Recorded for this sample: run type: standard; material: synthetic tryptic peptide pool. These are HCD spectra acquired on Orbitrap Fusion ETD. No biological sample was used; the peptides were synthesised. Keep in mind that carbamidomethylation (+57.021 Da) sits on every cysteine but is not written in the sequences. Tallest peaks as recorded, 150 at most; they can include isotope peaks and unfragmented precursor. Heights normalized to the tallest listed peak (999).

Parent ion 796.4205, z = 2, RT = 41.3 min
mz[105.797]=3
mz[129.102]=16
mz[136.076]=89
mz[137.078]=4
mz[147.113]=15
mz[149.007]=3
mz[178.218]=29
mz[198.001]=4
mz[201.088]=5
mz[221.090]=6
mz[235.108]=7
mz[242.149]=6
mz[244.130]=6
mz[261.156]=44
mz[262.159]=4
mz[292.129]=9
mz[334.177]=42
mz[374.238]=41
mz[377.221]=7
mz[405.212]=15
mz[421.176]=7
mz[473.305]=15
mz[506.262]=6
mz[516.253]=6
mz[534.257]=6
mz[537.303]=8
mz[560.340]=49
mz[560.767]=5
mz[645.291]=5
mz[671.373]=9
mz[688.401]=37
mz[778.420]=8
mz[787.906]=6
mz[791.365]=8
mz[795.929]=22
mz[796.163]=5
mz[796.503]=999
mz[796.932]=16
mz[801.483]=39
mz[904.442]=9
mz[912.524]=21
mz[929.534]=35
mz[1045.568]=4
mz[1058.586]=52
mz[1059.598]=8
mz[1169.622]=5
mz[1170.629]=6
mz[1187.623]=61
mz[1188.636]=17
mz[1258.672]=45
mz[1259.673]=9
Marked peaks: 136.076: imm. Y, 1187.623: y10, 1058.586: y9, 560.340: y5, 1258.672: y11, 261.156: y2, 334.177: b3, 374.238: y3, 801.483: y7, 688.401: y6, 929.534: y8, 912.524: y8-NH3, 1188.636: y10 13C, 129.102: y1-H2O, 473.305: y4, 405.212: b4, 147.113: y1, 671.373: y6-NH3, 1259.673: y11 13C, 904.442: b8, 292.129: int(GYA), 1059.598: y9 13C, 791.365: b7, 421.176: int(GYAE), 235.108: int(YA), 377.221: a4, 516.253: b5-H2O, 506.262: a5, 534.257: b5, 787.906: prec-NH3^2, 242.149: int(QI), 221.090: int(GY), 244.130: y2-NH3, 1170.629: y10-H2O 13C, 645.291: b6-H2O, 201.088: int(AE), 1169.622: y10-H2O, 262.159: y2 13C, 137.078: imm. Y 13C
Potential peptides:
1. LGYAEEQIQSVLNK	very strong
Formula: C70H114N18O24
Calculated mass: 1590.8253 Da
Precursor mass error: +0.7 ppm
Matched intensity: 41%
Bonds covered: 11 of 13
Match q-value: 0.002
Residues the ladder does not order: L1-Y3